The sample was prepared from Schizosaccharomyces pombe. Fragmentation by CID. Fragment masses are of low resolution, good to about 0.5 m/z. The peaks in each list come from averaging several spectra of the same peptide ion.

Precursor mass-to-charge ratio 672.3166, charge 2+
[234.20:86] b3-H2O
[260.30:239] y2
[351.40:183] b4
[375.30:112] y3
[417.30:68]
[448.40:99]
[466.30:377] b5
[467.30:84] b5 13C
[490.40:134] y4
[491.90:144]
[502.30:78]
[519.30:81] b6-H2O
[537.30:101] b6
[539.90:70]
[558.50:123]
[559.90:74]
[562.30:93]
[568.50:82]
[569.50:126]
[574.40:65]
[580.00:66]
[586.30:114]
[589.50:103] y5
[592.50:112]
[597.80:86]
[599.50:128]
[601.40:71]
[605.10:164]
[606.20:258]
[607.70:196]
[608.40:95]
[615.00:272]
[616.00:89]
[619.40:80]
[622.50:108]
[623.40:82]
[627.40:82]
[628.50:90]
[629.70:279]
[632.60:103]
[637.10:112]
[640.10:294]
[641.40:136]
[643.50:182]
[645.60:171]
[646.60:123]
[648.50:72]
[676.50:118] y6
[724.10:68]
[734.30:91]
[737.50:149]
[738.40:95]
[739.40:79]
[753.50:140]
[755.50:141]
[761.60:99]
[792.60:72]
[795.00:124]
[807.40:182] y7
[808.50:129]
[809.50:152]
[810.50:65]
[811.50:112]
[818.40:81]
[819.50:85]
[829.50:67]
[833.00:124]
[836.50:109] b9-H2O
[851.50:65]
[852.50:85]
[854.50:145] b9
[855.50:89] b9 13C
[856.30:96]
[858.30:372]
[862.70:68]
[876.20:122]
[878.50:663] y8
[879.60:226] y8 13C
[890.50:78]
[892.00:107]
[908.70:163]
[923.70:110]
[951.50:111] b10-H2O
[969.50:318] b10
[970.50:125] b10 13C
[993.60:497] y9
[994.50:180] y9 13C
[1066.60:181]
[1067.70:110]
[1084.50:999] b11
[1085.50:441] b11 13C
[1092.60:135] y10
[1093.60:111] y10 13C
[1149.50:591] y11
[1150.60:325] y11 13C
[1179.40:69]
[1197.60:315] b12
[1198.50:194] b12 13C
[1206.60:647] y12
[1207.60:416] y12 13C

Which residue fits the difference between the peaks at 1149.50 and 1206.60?
Spacing 57.10 -> glycine (G), residue mass 57.02.

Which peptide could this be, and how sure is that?
HGGVDAMSVDDLK
Estimated confidence: 0.99
Alternative assignments: none found

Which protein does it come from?
Large ribosomal subunit protein uL1A (rpl102, O14363), residues 78 to 90; the same sequence is also encoded elsewhere (other genes: 1).